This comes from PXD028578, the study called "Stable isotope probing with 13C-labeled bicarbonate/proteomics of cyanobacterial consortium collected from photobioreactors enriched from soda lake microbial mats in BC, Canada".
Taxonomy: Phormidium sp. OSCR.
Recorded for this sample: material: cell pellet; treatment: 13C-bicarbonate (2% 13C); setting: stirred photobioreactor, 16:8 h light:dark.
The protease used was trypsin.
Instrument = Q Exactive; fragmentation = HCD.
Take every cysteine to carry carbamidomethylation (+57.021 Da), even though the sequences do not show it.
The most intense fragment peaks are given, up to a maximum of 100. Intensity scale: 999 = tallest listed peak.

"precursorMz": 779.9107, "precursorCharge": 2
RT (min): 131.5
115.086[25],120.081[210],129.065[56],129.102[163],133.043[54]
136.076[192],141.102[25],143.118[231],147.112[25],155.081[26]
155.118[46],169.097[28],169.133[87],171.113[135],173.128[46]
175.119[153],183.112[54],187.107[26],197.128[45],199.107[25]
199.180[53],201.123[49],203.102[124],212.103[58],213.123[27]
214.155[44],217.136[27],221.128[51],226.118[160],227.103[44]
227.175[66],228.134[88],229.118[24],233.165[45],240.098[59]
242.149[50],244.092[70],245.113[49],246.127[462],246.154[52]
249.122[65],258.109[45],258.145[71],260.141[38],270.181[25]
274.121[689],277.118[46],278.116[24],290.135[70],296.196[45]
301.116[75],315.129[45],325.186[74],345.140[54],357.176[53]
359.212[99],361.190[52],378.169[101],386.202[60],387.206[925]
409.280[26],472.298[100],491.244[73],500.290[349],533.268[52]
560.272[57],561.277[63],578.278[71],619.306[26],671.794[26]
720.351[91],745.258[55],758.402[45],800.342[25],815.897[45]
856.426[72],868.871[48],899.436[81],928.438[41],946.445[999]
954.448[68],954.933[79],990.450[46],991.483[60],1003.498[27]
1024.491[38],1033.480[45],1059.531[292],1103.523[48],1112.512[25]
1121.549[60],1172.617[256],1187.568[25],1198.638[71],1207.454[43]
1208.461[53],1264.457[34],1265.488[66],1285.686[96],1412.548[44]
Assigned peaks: y1 +K = 147.11 | y4 +SQE = 491.24 | y5 +Q = 619.31 | y6 +T = 720.35 | y8 +PE = 946.45 | y9 +I = 1059.53 | y10 +I = 1172.62 | y11 +I = 1285.69 | b2 +CL = 274.12 | b3 +I = 387.21 | b4 +I = 500.29 | y1-H2O = 129.10 | y2-H2O = 258.15 | y3-H2O = 386.20 | y8-H2O = 928.44 | a1 = 133.04 | a2 = 246.13 | a3 = 359.21 | a4 = 472.30 | internal PE-CO = 199.11 | internal LI-CO = 199.18 | internal PE = 227.10 | internal LI = 227.18 | internal QE-H2O = 240.10 | internal QE = 258.11 | internal SQE = 345.14
First choice: CLIIIPETQSQEK
ID confidence: very strong
PTMs: only the fixed ones; Theoretical neutral mass: 1557.8072 Da; Intensity explained: 54%; Backbone bonds with an ion: 8 of 12; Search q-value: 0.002; Order not shown by the fragments: C1-L2, P6-E7, S10-E12